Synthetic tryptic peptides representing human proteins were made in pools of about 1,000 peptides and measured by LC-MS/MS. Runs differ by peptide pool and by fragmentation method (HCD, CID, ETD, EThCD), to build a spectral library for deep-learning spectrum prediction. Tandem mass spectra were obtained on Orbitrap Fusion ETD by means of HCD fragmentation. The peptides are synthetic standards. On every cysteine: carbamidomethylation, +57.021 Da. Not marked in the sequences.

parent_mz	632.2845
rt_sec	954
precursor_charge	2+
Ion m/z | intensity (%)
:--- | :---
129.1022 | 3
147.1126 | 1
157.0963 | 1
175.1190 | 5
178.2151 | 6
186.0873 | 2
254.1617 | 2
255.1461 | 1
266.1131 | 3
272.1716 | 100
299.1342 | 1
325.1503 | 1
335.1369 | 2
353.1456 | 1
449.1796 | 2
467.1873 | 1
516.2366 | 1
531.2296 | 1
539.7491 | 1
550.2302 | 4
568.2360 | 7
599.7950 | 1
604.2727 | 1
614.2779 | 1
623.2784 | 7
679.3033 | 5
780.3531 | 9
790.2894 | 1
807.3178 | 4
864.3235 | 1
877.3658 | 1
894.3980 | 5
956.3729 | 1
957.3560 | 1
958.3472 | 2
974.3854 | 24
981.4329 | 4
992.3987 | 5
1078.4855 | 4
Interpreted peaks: y1 +R (175.1190) | y2 +P (272.1716) | y4 +ED (516.2366) | y5 +Y (679.3033) | y6 +T (780.3531) | y7 +N (894.3980) | y8 +S (981.4329) | y9 +P (1078.4855) | y9(2+) (539.7491) | b2 +QG (186.0873) | b8 (877.3658) | b9 +D (992.3987) | y2-18 (254.1617) | y9-17(2+) (531.2296) | b3-17 (266.1131) | b4-17 (353.1456) | b5-17 (467.1873) | b9-18 (974.3854) | a3 (255.1461) | parent-18(2+) (623.2784) | int(PSN) (299.1342)
Top hit: QGPSNTYEDPR - almost certain, 99%
Chemical formula: C52H78N16O21; Calculated mass: 1262.5527 Da; Precursor mass error: +1.3 ppm; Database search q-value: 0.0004; Precursor neutral mass: 1262.554 Da; Order not fixed by the main ion series: Q1-G2